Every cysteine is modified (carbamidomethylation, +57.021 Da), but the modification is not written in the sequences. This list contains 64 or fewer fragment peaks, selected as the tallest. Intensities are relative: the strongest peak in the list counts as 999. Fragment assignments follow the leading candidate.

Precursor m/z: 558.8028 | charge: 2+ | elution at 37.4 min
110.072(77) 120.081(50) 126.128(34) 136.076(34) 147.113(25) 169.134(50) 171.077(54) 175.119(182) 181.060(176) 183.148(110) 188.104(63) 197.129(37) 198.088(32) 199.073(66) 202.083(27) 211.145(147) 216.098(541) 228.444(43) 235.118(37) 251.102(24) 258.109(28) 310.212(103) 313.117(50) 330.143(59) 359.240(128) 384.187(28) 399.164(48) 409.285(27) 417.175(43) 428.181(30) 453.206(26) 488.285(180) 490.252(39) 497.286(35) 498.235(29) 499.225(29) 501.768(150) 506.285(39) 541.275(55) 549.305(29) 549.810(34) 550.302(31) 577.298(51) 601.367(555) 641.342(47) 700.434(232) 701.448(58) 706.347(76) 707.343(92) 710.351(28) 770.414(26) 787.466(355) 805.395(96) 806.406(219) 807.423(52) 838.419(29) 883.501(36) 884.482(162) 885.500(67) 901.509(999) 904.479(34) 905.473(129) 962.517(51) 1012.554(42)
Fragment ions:
ion	m/z
y1	175.119
y3	359.240
y4	488.285
y5	601.367
y6	700.434
y7	787.466
y8	901.509
b2	216.098
b3	330.143
b4	417.175
y8-H2O	883.501
y8-NH3	884.482
y9-H2O++	506.285
b2-H2O	198.088
b2-NH3	199.073
b3-NH3	313.117
b4-H2O	399.164
b5-H2O	498.235
a2	188.104
internal NS	202.083
Peptide matches:
#1 SQNSVLEAIR - 99%
Theoretical neutral mass: 1115.5935 Da
Precursor error: -2.2 ppm
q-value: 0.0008
Residues the ladder does not order: S1-Q2, A8-I9

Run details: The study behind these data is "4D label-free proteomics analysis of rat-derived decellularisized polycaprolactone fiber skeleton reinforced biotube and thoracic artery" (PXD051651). Species: Rattus norvegicus. Sample conditions: material: decellularized polycaprolactone fiber reinforced biotube. Cleaved with trypsin. MS2 spectra: HCD, acquired on Orbitrap Fusion.